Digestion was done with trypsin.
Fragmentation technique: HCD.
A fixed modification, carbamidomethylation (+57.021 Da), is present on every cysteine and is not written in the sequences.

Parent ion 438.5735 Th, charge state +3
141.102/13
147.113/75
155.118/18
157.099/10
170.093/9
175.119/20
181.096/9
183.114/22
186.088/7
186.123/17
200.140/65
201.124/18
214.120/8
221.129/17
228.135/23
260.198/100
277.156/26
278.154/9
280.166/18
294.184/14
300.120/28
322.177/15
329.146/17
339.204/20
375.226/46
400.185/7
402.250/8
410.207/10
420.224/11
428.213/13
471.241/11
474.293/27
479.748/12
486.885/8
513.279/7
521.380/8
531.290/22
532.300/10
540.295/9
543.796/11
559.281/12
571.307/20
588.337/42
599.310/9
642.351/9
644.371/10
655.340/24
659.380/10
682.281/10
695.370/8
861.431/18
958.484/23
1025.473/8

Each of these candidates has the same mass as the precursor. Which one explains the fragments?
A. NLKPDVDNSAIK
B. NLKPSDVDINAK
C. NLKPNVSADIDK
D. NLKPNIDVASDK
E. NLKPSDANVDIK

The answer is E. Matches among the b and y ions: 8 for A, 8 for B, 7 for C, 6 for D and 12 for E.

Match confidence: 99%
Peak labels:
  260.198 y2
  147.113 y1
  200.140 a2
  375.226 y3
  588.337 y5
  300.120 int(PSD)
  474.293 y4
  655.340 b6
  958.484 y9
  228.135 b2
  339.204 b3-17
  571.307 y5-17
  861.431 y8
  329.146 int(NVD)
  186.123 int(NV-28)
  428.213 int(KPSD)
  479.748 y9^2+
  471.241 y9-17^2+
  543.796 y10^2+
  659.380 y6
  642.351 y6-17
  214.120 int(NV)
  186.088 int(AN)
  400.185 int(DANV)